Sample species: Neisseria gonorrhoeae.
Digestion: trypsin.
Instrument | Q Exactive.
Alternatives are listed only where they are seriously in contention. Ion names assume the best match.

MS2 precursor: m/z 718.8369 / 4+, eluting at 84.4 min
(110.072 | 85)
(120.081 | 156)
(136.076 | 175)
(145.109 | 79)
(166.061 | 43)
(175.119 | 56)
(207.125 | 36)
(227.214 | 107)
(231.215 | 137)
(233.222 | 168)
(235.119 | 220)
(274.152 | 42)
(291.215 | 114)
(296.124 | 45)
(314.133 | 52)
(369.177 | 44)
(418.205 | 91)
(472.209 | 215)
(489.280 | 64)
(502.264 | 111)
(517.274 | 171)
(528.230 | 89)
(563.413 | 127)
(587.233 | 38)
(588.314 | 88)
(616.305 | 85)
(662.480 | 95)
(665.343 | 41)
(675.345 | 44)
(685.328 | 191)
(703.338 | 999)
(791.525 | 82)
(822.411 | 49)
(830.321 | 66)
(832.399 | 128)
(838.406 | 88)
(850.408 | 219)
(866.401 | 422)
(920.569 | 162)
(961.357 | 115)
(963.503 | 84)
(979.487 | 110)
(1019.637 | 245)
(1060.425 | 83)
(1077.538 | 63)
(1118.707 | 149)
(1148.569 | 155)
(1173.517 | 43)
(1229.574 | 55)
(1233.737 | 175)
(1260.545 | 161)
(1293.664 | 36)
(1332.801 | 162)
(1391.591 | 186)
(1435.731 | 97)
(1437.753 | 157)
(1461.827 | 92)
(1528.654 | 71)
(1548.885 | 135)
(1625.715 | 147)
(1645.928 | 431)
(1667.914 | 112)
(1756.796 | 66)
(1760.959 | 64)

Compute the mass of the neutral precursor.
First m/z − 1.00728, then × 4: 2871.318 Da.

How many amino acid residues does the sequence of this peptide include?
It has 23 residues.

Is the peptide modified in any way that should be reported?
Yes, modified as follows: an iTRAQ 4-plex tag on the N-terminus and carbamidomethylation on C22.

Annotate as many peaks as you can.
175.119 y1+, 472.209 y3+, 587.233 y4+, 830.321 y6+, 961.357 y7+, 1060.425 y8+, 1173.517 y9+, 1260.545 y10+, 1391.591 y11+, 1528.654 y12+, 1625.715 y13+, 502.264 b3+, 616.305 b4+, 703.338 b5+, 850.408 b6+, 1077.538 b8+, 1148.569 b9+, 685.328 b5-H2O+, 832.399 b6-H2O+, 588.314 a4+, 675.345 a5+, 822.411 a6+, 207.125 int PH-CO, 235.119 int PH, 665.343 int PHMSLV, 110.072 H immonium, 120.081 F immonium, 145.109 cleaved tag

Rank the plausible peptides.
[+144.1021]-LEDNSFINAVPHMSLVMNEDHC[+57.0215]R
Estimated confidence: 0.99
Close rivals: none found

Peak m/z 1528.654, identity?
m/z 1528.654 is labelled y12+, which refers to the last 12 residues (HMSLVMNEDHCR), charge 1+.

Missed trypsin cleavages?
Zero.